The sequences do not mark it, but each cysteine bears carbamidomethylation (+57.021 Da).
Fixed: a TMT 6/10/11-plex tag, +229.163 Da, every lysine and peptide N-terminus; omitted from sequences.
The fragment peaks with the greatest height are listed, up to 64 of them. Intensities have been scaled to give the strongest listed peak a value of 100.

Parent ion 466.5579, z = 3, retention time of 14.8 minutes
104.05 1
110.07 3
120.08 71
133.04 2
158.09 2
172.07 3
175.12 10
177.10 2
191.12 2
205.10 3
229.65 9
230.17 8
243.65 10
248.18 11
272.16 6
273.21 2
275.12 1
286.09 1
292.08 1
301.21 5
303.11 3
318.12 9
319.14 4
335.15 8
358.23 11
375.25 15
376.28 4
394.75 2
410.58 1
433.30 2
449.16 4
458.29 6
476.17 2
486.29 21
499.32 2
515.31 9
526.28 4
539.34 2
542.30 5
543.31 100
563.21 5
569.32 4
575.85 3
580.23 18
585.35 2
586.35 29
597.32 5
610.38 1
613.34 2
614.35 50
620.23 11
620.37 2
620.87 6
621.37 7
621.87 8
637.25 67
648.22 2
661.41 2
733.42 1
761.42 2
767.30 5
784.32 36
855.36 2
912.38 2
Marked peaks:
175.12: y1
335.15: y2
580.23: y4
637.25: y5
784.32: y6
855.36: y7
912.38: y8
301.21: b1
358.23: b2
486.29: b3
543.31: b4
614.35: b5
761.42: b6
158.09: y1-NH3
318.12: y2-NH3
449.16: y3-NH3
563.21: y4-NH3
620.23: y5-NH3
767.30: y6-NH3
526.28: b4-NH3
597.32: b5-NH3
273.21: a1
458.29: a3
515.31: a4
586.35: a5
733.42: a6
172.07: GN internal
177.10: FG-CO internal
205.10: FG internal
292.08: MC internal
303.11: GNM internal
319.14: FGN internal
104.05: Imm-M
120.08: Imm-F
133.04: Imm-C(cam)
230.17: tag ion
Leading candidate: AGQGAFGNMCR (near certain)
Formula: C54[13C]4H93N18[15N]O17S2
Monoisotopic mass: 1396.6543 Da
Mass error: -1.7 ppm
Matched intensity: 82%
From protein: 60S ribosomal protein L4-like protein (CTHT_0061540, G0SFC3)
Organism: Chaetomium thermophilum
Residues whose order the peaks leave open: N8-M9

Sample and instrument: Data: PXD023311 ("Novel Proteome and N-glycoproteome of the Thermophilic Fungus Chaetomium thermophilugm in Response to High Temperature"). The sample is from Thermochaetoides thermophila. Proteins were cut into peptides with trypsin. Data were collected with HCD fragmentation on Q Exactive Plus.